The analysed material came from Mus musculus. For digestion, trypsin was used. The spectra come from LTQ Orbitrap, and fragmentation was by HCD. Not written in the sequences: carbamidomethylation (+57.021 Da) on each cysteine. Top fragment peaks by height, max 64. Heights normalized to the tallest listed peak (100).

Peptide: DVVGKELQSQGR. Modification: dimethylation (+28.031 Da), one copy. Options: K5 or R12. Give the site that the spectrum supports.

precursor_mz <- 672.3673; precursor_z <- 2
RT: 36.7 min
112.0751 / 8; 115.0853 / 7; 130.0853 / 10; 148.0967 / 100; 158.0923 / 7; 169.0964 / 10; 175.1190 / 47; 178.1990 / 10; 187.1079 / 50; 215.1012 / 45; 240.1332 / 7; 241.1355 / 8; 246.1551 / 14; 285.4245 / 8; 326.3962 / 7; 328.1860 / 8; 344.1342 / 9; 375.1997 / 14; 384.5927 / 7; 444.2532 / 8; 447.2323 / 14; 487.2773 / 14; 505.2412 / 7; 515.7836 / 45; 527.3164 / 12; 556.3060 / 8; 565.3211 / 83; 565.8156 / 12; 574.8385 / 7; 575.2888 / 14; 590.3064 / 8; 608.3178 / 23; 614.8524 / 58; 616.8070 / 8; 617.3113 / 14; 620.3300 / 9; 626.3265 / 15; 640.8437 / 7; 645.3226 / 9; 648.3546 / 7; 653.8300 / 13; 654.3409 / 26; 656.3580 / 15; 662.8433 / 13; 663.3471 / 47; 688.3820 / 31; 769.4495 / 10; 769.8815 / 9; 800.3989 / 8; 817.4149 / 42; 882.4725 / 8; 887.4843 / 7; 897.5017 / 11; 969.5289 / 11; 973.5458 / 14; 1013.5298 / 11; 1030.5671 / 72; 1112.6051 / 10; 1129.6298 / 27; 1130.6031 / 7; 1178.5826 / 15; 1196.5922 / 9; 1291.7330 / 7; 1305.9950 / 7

The site is K5, and the peptide is written DVVGK[+28.0313]ELQSQGR. ion(s): y1 at 175.1190, y6 at 688.3820 and y7 at 817.4149 | fits: K5 | does not fit: R12.

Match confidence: 0.90
Ions assigned: y1 +R = 175.1190 | y4 +SQG = 447.2323 | y5 +Q = 575.2888 | y6 +L = 688.3820 | y7 +E = 817.4149 | y8 +K[+28.0313] = 973.5458 | y8^2+ = 487.2773 | y9 +G = 1030.5671 | y9^2+ = 515.7836 | y10 +V = 1129.6298 | y10^2+ = 565.3211 | y11^2+ +V = 614.8524 | b2 +DV = 215.1012 | b5 +VGK[+28.0313] = 527.3164 | b6 +E = 656.3580 | b7 +L = 769.4495 | b8 +Q = 897.5017 | b10 +SQ = 1112.6051 | y1-NH3 = 158.0923 | y7-NH3 = 800.3989 | y9-NH3 = 1013.5298 | y10-H2O^2+ = 556.3060 | a2 = 187.1079